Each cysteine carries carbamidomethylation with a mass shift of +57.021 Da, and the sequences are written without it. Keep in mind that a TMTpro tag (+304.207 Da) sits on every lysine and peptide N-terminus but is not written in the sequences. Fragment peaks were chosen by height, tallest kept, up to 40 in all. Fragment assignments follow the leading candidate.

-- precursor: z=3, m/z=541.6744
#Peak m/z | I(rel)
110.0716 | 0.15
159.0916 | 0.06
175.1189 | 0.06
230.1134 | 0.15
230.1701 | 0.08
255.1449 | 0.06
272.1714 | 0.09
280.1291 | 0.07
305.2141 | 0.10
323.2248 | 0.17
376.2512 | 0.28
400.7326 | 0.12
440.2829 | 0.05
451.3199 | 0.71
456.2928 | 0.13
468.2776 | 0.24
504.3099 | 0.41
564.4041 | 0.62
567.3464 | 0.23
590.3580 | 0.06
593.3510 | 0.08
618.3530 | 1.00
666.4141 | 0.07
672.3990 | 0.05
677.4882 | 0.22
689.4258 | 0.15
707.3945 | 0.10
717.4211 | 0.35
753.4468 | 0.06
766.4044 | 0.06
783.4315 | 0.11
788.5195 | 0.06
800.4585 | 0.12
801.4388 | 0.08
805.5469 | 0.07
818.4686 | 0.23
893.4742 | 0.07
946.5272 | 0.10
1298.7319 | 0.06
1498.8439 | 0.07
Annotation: y1 +K = 451.3199, y2 +L = 564.4041, y3 +L = 677.4882, y4 +Q = 805.5469, b1 +A = 376.2512, b2 +Q = 504.3099, b3 +N = 618.3530, b4 +V = 717.4211, b5 +T = 818.4686, b6 +Q = 946.5272, y4-17 = 788.5195, b5-18 = 800.4585, b5-17 = 801.4388, a3 = 590.3580, a4 = 689.4258, TQ internal = 230.1134, cleaved tag = 305.2141
Best candidate: AQNVTQLLK
P(correct): 99%
Other candidates: n/a
PTMs: only the fixed ones | Molecular formula: C60[13C]14H129N15[15N]4O20 | Error: +0.1 ppm | Explained intensity: 68% | Protein: Dystrophin-like (LOC103063157, A0A9F2RCJ1) | Protein positions: 48-56 | Species: Python bivittatus | Observed mass: 1622.001 Da

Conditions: The sample was taken from Python bivittatus. Sample conditions: material: heart ventricle tissue; mixed: pooled feeding timepoints (TMT multiplex). Digestion of the proteins employed trypsin. The peptides were measured on Q Exactive HF-X. Charge deconvolution was applied to those fragments whose charge was readable.